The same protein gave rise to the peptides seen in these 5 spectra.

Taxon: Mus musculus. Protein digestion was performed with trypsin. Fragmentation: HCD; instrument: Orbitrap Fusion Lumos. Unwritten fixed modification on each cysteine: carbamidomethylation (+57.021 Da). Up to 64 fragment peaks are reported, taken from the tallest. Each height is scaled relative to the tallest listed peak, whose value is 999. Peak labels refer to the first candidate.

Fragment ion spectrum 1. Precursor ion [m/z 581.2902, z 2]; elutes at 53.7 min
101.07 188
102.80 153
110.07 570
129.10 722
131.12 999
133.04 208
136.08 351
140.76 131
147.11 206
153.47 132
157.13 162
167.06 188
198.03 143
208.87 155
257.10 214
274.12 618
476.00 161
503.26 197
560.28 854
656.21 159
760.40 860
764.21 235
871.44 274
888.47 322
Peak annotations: 101.07: imm(Q), 129.10: y1-18, 133.04: imm(C(cam)), 147.11: y1, 274.12: b2, 503.26: y4, 560.28: y5, 760.40: y7, 871.44: y8-17, 888.47: y8
Possible sequences:
1) LCQSLGPCVK [confident]

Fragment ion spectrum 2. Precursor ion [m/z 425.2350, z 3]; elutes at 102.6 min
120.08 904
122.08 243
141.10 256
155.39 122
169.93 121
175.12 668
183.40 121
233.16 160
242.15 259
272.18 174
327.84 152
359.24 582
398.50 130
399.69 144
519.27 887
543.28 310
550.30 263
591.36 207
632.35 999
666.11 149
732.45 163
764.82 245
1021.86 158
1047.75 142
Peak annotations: 175.12: y1, 242.15: internal-LQ, 359.24: y3, 519.27: y4, 543.28: b5, 632.35: y5
Possible sequences:
1) SDLQVVLCAIR [confident]

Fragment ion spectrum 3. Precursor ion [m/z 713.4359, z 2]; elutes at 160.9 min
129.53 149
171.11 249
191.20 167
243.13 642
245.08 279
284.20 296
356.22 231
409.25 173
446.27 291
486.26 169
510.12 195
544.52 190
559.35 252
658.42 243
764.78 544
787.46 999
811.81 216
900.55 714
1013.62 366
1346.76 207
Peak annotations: 171.11: b2, 243.13: internal-LE, 284.20: b3, 356.22: internal-LLE, 446.27: y4, 559.35: y5, 658.42: y6, 787.46: y7, 900.55: y8, 1013.62: y9
Possible sequences:
1) GLLELLEVISALR [confident]

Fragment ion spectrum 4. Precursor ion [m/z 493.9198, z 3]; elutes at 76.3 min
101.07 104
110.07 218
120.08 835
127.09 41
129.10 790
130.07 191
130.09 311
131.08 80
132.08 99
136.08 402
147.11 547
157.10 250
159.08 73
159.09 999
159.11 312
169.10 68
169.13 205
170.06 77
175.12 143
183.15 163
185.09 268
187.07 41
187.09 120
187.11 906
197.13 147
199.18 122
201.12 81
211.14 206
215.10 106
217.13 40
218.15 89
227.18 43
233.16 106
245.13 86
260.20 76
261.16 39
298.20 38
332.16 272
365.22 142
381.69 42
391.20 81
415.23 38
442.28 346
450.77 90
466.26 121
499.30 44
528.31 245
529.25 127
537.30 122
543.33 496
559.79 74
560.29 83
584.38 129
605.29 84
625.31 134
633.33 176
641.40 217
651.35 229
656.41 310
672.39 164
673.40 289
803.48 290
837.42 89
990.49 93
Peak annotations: 110.07: imm(H), 120.08: imm(F), 129.10: y1-18, 130.09: y1-17, 136.08: imm(Y), 147.11: y1, 187.11: a2, 215.10: b2, 260.20: y2, 381.69: y6(2+), 391.20: internal-FKD, 529.25: b9(2+), 559.79: y9(2+), 560.29: y9(2+) M+1, 605.29: b5, 625.31: y5, 633.33: y10(2+), 837.42: b7-18, 990.49: y8
Possible sequences:
1) DVFKDLHSDYLK [confident]

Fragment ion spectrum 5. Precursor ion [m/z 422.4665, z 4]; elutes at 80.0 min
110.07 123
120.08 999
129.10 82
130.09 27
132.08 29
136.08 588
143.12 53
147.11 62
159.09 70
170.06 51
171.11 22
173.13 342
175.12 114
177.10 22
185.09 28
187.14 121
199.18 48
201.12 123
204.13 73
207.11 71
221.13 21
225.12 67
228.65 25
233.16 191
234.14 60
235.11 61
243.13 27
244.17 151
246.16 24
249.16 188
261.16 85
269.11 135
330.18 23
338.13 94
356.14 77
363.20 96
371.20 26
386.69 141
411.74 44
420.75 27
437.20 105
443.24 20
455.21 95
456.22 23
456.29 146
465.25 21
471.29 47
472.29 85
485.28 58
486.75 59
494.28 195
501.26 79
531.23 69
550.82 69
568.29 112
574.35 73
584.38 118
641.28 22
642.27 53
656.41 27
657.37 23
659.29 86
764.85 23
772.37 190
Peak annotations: 110.07: imm(H), 120.08: imm(F), 129.10: y1-18, 130.09: y1-17, 147.11: y1, 173.13: internal-SI-28, 177.10: y3-18(2+), 201.12: internal-SI, 207.11: internal-FS-28, 233.16: internal-LF-28, 234.14: y2, 235.11: internal-FS, 261.16: internal-LF, 269.11: b2, 338.13: b3-18, 356.14: b3, 371.20: y3, 386.69: y6(2+), 437.20: b4-18, 443.24: y7(2+), 455.21: b4, 486.75: y8(2+), 531.23: y4, 568.29: b5, 641.28: y5-18, 642.27: y5-17, 659.29: y5, 772.37: y6
Possible sequences:
1) MHSVLFSILQCHSK [confident]

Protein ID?
URB2 ribosome biogenesis 2 homolog (S. cerevisiae) (Urb2, E9Q7L1).